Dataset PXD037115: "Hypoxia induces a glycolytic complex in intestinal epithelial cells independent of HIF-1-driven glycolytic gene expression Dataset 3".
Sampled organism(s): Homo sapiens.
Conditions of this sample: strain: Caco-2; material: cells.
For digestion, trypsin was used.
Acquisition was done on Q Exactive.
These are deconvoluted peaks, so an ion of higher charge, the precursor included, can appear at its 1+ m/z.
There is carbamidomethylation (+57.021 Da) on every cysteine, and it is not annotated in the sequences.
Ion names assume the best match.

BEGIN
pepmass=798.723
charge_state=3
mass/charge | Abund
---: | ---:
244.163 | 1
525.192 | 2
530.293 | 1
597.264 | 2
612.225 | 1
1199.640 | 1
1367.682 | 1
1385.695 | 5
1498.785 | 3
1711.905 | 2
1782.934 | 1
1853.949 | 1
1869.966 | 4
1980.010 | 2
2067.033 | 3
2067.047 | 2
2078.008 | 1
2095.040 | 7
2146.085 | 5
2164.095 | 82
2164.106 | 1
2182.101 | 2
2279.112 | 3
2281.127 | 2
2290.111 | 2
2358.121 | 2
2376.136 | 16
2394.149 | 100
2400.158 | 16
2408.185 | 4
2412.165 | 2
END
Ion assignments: 244.163 (y2 +PK), 530.293 (y5 +SQA), 1199.640 (y11), 1385.695 (y13 +GE), 1498.785 (y14 +L), 1711.905 (y16 +NV), 1782.934 (y17 +A), 1869.966 (y18 +S), 2067.047 (y20 +S[-18.0106]Q), 2164.095 (y21 +P), 2279.112 (y22 +D), 525.192 (b5), 612.225 (b6 +S), 1367.682 (y13-H2O), 1980.010 (y19-H2O), 2146.085 (y21-H2O), 2394.149 (prec)
Leading candidate: DDPS[-18.0106]QSANVLGEAQKLNDSQAPK
Estimated confidence: tentative
Alternative assignments: DD[-18.0106]PSQSANVLGEAQKLNDSQAPK (doubtful); D[-18.0106]DPSQSANVLGEAQKLNDSQAPK (doubtful); DDPSQS[-18.0106]ANVLGEAQKLNDSQAPK (doubtful)
Same sequence; the site is what is uncertain.
Species: Staphylococcus aureus
Precursor neutral mass: 2393.147 Da